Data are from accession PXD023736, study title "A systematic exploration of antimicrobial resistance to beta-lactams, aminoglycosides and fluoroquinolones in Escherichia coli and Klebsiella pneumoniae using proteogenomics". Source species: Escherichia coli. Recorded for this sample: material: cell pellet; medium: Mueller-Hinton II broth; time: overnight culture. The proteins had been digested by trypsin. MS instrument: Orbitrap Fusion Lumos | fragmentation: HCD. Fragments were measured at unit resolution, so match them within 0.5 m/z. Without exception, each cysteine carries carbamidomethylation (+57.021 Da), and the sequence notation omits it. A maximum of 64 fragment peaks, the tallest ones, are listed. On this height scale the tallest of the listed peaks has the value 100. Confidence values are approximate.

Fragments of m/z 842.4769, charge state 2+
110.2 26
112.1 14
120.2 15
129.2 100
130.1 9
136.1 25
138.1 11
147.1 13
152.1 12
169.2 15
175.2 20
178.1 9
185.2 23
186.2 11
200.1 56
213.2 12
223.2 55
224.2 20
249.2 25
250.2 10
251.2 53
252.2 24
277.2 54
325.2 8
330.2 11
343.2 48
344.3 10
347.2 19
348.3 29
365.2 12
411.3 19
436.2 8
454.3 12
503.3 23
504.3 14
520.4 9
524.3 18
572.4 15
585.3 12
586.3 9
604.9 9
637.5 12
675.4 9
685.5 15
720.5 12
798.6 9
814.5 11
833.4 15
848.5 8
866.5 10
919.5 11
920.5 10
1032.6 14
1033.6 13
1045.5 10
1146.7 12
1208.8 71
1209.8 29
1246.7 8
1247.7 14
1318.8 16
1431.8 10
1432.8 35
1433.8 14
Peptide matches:
1. FEAKPANQLLTQPVK (confidence 0.99)
Molecular formula: C77H126N20O22; Theoretical neutral mass: 1682.9356 Da; Precursor mass error: +2.2 ppm; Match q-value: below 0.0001; Protein match: Mannose-6-phosphate isomerase (manA, P00946); Residues: 293-307; Species: Escherichia coli; Neutral mass: 1682.939 Da
Assignments: 129.2 = y1-H2O, 147.1 = y1, 249.2 = a2, 277.2 = b2, 325.2 = y3-H2O, 330.2 = b3-H2O, 343.2 = y3, 348.3 = b3, 454.3 = y4-NH3, 572.4 = y5, 604.9 = y11(2+), 685.5 = y6, 798.6 = y7, 833.4 = parent-H2O(2+), 1208.8 = y11, 1209.8 = y11 M+1, 1318.8 = y12-H2O